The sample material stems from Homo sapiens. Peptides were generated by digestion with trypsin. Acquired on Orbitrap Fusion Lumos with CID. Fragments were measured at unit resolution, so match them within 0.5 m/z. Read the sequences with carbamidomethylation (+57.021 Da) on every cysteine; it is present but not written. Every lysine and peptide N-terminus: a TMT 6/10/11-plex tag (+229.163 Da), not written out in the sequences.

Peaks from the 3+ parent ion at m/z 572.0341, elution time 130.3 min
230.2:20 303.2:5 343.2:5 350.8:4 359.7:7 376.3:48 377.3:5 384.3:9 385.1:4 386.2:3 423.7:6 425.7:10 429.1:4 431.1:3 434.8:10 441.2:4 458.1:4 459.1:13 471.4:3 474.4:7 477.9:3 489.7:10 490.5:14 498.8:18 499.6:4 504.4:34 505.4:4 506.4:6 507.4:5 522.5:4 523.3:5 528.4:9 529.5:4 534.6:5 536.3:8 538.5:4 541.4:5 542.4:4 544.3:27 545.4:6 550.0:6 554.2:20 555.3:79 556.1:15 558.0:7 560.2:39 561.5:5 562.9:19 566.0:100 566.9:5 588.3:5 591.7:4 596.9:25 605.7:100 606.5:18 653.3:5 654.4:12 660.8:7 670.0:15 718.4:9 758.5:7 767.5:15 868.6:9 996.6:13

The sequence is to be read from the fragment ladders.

The neutral mass of the precursor (m/z 572.0341, 3+) is 1713.080 Da.

y ions in order from the C-terminus, measured from water plus a proton (19.018):
y1 376.3: +357.3 = K(+229.16)
y2 504.4: +128.1 = Q
y4 718.4: +214.0 = maybe D + V, or L/I + T; order not shown
Delta mass, final y ion to intact peptide (MH+): 995.7 = residues not identified by this step

b ions: N-terminus first, starting mass one proton (1.007):
b1 343.2: +342.2 = L/I with the terminal +229.16
b3 541.4: +198.2 = maybe P + T, or V + V; order not shown
b4 654.4: +113.0 = L/I
b5 767.5: +113.1 = L/I
b6 868.6: +101.1 = T
b7 996.6: +128.0 = Q

The steps fix L[198.2]LLTQ[214.0]QK, where a mass stands for residues that they leave open. I and L are not distinguished.

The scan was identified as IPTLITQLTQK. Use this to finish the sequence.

198.2 = PT (calculated 198.100)
214.0 = LT (calculated 214.132)
The peptide's calculated mass is 1713.081 Da.

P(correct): 0.99
Fragment annotation: 303.2 is y3^2, 343.2 is b1, 359.7 is y4^2, 376.3 is y1, 377.3 is y1+i, 384.3 is b5^2, 434.8 is b6^2, 474.4 is y6^2, 498.8 is b7^2, 504.4 is y2, 505.4 is y2+i, 523.3 is b3-18, 541.4 is b3, 555.3 is b8^2, 566.0 is precursor-18^3, 588.3 is y3-17, 596.9 is b9-18^2, 605.7 is b9^2, 654.4 is b4, 670.0 is b10^2, 718.4 is y4, 767.5 is b5, 868.6 is b6, 996.6 is b7